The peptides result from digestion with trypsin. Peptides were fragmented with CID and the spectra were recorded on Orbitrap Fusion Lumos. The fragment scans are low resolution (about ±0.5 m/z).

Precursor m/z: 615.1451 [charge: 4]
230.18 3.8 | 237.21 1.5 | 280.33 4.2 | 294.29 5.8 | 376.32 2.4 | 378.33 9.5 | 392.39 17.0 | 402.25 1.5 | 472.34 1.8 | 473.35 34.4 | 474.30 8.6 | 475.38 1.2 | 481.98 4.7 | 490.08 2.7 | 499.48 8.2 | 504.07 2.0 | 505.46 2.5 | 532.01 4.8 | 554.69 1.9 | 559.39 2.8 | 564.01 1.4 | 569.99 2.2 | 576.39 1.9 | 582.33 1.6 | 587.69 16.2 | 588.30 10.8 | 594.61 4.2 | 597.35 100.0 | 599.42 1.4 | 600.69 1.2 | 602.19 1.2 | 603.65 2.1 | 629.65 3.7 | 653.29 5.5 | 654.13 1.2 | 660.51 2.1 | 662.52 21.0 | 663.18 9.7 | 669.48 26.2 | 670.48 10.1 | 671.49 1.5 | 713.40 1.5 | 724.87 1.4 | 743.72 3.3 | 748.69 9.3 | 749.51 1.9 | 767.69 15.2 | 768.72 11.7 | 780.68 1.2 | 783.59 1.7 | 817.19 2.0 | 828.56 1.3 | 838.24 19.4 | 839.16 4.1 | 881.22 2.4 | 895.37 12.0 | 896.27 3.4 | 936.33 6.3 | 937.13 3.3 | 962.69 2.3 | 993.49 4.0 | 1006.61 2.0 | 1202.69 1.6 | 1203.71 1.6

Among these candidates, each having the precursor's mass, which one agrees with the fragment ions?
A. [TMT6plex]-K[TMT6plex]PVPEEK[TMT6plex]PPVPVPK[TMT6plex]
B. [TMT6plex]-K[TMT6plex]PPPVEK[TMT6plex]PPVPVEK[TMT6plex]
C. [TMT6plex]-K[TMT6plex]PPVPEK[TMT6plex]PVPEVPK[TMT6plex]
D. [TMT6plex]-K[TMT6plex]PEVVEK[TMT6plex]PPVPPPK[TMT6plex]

[TMT6plex]-K[TMT6plex]PVPEEK[TMT6plex]PPVPVPK[TMT6plex], labeled A. Matched b and y ions stand at 27 for A, 8 for B, 12 for C and 14 for D.

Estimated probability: 99%
Identified fragments: 294.29 b1++, 376.32 y1+, 392.39 b3++, 473.35 y2+, 474.30 y2+ isotope, 481.98 y7++, 499.48 b7+++, 505.46 b5++, 569.99 b6++, 587.69 b1+, 597.35 b10+++, 660.51 y8++, 662.52 b12+++, 669.48 y4+, 670.48 y4+ isotope, 748.69 b7++, 838.24 y11++, 895.37 b10++, 936.33 y13++, 962.69 y7+, 993.49 b12++